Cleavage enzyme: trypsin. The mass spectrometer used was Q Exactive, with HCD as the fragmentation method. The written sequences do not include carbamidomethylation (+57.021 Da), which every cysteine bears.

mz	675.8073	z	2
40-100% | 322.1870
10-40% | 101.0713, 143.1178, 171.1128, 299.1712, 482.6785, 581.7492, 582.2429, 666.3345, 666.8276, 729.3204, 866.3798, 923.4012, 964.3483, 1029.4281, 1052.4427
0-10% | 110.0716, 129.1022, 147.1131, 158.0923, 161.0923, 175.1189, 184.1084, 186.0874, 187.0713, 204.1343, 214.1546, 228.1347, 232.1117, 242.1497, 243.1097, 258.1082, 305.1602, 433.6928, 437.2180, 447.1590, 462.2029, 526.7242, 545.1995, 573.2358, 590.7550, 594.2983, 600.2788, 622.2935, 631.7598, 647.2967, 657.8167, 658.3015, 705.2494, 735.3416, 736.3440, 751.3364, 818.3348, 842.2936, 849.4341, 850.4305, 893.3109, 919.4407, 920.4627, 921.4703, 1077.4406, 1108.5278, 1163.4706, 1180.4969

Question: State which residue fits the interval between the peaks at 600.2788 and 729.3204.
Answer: Here the gap is 129.0416, a match for glutamate (E) with its residue mass of 129.0426.

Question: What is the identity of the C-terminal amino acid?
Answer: Arginine, symbol R.

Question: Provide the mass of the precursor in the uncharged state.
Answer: From (m/z − 1.00728) × 2 we get 1349.600 Da.

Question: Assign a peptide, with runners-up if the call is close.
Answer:
* GLQEGHEYDFR: near certain

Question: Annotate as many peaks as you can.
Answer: 175.1189: y1; 322.1870: y2; 437.2180: y3; 600.2788: y4; 729.3204: y5; 866.3798: y6; 433.6928: y6^2; 923.4012: y7; 462.2029: y7^2; 1052.4427: y8; 526.7242: y8^2; 1180.4969: y9; 590.7550: y9^2; 647.2967: y10^2; 171.1128: b2; 299.1712: b3; 622.2935: b6; 751.3364: b7; 1029.4281: b9; 158.0923: y1-17; 305.1602: y2-17; 1163.4706: y9-17; 581.7492: y9-18^2; 582.2429: y9-17^2; 143.1178: a2; 594.2983: a6; 187.0713: internal-EG; 214.1546: internal-LQ-28; 242.1497: internal-LQ; 258.1082: internal-QE; 545.1995: internal-HEYD; 101.0713: imm Q; 110.0716: imm H

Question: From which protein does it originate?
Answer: non-specific serine/threonine protein kinase (PSYICH_LOCUS4557, A0A9P0CR31), residues 3025 to 3035.